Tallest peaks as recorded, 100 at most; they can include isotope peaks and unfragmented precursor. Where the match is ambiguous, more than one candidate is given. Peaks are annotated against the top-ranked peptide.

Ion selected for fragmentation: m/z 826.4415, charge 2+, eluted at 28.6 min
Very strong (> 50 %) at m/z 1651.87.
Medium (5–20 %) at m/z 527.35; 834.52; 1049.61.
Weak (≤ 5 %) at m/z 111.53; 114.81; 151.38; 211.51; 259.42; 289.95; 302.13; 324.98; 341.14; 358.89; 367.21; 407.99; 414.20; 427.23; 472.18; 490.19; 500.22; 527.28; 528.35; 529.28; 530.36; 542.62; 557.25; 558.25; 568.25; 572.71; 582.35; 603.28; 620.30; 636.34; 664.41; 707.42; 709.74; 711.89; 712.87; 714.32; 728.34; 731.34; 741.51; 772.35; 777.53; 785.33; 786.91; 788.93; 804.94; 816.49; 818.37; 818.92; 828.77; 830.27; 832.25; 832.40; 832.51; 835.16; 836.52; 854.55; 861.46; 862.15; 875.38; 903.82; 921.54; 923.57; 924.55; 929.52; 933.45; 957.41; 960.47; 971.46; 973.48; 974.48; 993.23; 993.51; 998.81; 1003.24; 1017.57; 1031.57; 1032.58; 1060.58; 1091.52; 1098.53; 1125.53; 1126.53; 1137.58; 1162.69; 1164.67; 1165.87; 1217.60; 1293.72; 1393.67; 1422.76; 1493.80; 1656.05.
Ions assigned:
y(5): 527.35
y(6): 664.41
y(8): 834.52
y(9): 921.54
y(10): 1049.61
y(11): 1162.69
y(12): 1293.72
y(13): 1422.76
y(13)(2+): 711.89
y(14): 1493.80
b(5): 490.19
b(6): 603.28
b(7): 731.34
b(8): 818.37
b(9): 875.38
b(11): 1125.53
y(10)-H2O: 1031.57
y(15)-H2O(2+): 788.93
b(4)-H2O: 341.14
b(5)-H2O: 472.18
b(7)-NH3: 714.32
b(10)-NH3: 971.46
p: 1651.87
int TAE: 302.13
y(5) M+1: 528.35
y(10)-H2O M+1: 1032.58
b(11) M+1: 1126.53
Hits:
* GTAEMLQSGLHPGLLK (confidence 0.99)
Modified residues: none
Chemical formula: C72H122N20O22S
Calculated mass: 1650.8763 Da
Precursor error: -4.8 ppm
Intensity explained: 78%
Source protein: Pyrroline-5-carboxylate reductase (PDIGIT_LOCUS5711, A0A9W4UCX3)
Protein positions: 233-248
Measured neutral mass: 1650.868 Da
Order not shown by the fragments: G1-T2, P12-K16

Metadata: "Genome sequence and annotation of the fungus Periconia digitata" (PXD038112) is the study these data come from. The sample was sourced from Periconia digitata. Sample conditions: strain: Y3 (CNCM I-4278); material: mycelium. Proteins were proteolysed with trypsin. Instrument used: timsTOF Pro.